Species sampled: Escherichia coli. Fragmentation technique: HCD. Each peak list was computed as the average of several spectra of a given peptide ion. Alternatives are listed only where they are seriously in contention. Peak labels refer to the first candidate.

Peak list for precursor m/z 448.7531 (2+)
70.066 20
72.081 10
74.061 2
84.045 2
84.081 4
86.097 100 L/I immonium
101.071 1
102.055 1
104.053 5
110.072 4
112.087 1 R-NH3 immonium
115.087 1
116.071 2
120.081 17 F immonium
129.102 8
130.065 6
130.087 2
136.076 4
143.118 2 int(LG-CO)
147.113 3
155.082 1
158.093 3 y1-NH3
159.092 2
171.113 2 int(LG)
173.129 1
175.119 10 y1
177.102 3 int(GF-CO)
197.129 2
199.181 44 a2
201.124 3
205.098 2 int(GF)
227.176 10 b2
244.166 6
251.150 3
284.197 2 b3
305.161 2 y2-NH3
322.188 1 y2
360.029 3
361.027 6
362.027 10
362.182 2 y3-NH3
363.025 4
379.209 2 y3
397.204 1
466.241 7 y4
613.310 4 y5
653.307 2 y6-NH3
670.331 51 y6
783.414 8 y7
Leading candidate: LLGFSGFR
Certainty: 99%
Modified residues: none; Chemical formula: C43H65N11O10; Monoisotopic mass: 895.4916 Da; Matched intensity: 70%; Cleavages seen: 7 of 7; Order not shown by the fragments: none